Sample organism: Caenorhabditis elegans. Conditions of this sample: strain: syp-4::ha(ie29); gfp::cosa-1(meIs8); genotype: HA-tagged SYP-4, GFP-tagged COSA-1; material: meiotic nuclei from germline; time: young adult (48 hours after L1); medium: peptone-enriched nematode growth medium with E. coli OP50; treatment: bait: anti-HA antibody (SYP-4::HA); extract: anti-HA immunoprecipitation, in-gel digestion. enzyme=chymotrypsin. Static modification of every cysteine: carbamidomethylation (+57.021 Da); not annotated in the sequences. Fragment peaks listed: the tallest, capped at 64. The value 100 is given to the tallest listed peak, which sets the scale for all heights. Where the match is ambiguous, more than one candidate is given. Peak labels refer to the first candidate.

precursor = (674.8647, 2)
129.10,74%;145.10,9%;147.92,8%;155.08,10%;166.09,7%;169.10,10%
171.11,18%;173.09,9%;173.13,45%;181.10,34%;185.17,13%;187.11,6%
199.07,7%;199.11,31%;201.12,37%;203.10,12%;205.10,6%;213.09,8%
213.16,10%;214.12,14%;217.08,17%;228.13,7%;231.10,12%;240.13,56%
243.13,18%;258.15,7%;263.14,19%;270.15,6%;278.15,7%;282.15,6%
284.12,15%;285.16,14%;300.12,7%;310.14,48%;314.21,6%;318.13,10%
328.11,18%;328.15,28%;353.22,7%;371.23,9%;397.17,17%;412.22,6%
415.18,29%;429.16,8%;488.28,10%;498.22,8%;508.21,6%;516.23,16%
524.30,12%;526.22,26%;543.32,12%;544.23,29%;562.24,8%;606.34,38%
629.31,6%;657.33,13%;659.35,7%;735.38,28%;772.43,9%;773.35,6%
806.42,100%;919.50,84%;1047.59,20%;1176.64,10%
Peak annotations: 166.09 y1 +F, 606.34 y5, 735.38 y6 +E, 806.42 y7 +A, 919.50 y8 +L, 1047.59 y9 +K, 524.30 y9++, 1176.64 y10 +E, 173.09 b2 +AT, 543.32 b5 +EKL, 155.08 b2-H2O, 284.12 b3-H2O, 412.22 b4-H2O, 145.10 a2, 353.22 int(EKL-H2O), 371.23 int(EKL)
ID: ATEKLAEGIRNF
Match confidence: very strong, 99%
Elemental formula: C59H97N17O19
Mass error: +0.1 ppm
Matched intensity: 31%
Bonds covered: 7 of 11
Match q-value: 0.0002
Species: Caenorhabditis elegans
Termini: one end was not made by the enzyme
Order not fixed by the main ion series: A1-T2, G8-N11